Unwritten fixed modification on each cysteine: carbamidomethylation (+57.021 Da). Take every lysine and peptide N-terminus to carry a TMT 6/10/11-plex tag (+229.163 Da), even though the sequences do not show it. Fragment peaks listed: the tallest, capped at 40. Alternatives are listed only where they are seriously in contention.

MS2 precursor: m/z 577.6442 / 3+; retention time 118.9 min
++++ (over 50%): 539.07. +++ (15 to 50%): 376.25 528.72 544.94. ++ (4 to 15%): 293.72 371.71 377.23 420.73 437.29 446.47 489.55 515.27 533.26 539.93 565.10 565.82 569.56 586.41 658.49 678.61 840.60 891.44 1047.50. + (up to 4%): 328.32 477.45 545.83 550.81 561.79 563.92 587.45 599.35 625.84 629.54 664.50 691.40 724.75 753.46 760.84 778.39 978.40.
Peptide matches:
- ATMASSLSS(+79.97)PLK (confidence 99%)
Modifications: phosphorylation on S9
Elemental formula: C66[13C]8H130N15[15N]2O25PS
Calculated monoisotopic mass: 1729.9091 Da
Precursor error: +1.0 ppm
Share of listed intensity explained: 46%
Protein: 480-kDa ankyrinG (Ank3, W6PPR4)
Precursor neutral mass: 1729.911 Da
Stretches of unproven order: A1-M3, A4-S5, P10-L11
What each peak is: 544.94 precursor-H3PO4³⁺ | 376.25 y1 | 446.47 b7²⁺ | 437.29 b7-H2O²⁺ | 293.72 y3²⁺ | 371.71 y5-H3PO4²⁺ | 586.41 y3 | 420.73 y5²⁺ | 891.44 b7 | 533.26 b3 | 1047.50 b9-H3PO4 | 328.32 y4-H3PO4²⁺ | 629.54 b11-H3PO4²⁺ | 550.81 y9-H3PO4²⁺ | 587.45 y3 iso1 | 477.45 y6²⁺ | 753.46 y4 | 691.40 b5 | 778.39 b6 | 978.40 b8

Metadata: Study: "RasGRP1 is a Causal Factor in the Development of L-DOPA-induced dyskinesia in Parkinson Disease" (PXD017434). Species of origin: Mus musculus. Recorded for this sample: material: striatum; treatment: L-DOPA; extract: phosphopeptide enrichment (Fe-NTA). Protease: trypsin. Fragmentation was carried out by CID, with Orbitrap Fusion as the instrument. Fragment tolerance: 0.5 m/z.